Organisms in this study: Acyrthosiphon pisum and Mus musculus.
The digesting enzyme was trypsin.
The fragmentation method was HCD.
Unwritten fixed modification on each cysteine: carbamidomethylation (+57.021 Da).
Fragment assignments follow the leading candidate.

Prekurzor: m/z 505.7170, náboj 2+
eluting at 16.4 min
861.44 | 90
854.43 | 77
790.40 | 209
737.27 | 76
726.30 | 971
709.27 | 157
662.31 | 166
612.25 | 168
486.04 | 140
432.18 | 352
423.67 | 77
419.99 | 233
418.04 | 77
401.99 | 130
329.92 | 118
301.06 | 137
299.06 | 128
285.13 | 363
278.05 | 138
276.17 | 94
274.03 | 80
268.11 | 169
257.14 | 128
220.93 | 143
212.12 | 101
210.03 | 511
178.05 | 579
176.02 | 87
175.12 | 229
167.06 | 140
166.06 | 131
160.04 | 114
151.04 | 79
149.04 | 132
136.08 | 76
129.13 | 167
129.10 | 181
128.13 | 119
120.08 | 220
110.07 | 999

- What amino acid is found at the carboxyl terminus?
  Arginine (R).

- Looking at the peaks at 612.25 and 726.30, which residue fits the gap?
  Gap 114.05: asparagine (N), residue mass 114.04.

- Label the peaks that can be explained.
  175.12,y1 +R
612.25,y4 +NCY
726.30,y5 +N
432.18,y6^2 +H
285.13,b2 +FH
709.27,y5-NH3
423.67,y6-NH3^2
257.14,a2
110.07,immonium H
120.08,immonium F
136.08,immonium Y

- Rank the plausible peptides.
  - FHNNCYR (95%)

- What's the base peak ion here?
  For m/z 110.07, the assignment is immonium H: the immonium ion of histidine.